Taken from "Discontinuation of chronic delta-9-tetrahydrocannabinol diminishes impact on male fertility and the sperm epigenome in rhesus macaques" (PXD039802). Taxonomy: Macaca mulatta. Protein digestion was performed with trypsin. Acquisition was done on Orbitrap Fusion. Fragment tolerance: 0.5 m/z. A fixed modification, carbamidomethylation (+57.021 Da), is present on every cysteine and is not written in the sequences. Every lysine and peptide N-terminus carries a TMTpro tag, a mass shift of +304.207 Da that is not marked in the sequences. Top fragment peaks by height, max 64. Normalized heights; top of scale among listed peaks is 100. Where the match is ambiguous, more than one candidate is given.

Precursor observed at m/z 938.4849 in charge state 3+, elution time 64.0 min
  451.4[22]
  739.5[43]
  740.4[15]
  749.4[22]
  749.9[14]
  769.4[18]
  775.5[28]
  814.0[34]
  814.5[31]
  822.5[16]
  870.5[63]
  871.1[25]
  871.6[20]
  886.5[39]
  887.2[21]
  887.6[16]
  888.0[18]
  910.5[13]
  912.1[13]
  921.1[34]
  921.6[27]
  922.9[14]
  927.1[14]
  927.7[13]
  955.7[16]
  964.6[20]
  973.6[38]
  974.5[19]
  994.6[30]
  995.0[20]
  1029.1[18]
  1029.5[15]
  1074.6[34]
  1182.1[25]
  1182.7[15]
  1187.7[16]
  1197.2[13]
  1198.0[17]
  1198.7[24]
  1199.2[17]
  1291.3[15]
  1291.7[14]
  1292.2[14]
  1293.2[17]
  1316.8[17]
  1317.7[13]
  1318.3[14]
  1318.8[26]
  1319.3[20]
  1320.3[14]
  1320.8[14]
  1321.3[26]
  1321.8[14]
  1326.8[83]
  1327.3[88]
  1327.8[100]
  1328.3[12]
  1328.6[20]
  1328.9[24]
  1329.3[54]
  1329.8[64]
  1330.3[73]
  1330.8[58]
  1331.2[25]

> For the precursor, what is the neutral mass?
(m/z − 1.00728) × 3 = 2812.433 Da.

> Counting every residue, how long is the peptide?
Number of residues: 15.

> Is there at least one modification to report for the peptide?
Modifications to report: none.

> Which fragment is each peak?
y1 +K (451.4), y3 +CQ (739.5), y4 +F (886.5), y5 +S (973.6), y6 +T (1074.6), y7 +L (1187.7), y8 +E (1316.8), b4 (822.5), b7^2 +KNE (749.4), b8^2 +E (814.0), b9^2 +L (870.5), b10^2 +T (921.1), b11^2 +S (964.6), b14^2 +FCQ (1182.1), b11-18^2 or y5-18 (955.7), y3 13C (740.4), y5 13C (974.5), y8 13C (1317.7)

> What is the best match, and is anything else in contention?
{"NNCEKNEELTSFCQK": "99%"}

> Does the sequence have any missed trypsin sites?
Cleavage was missed after K5, for a total of 1.

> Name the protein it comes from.
Beta-defensin (LOC106999672, F6QUH0), residues 35 to 49.

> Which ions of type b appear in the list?
b4, b7, b8, b9, b10, b11 and b14.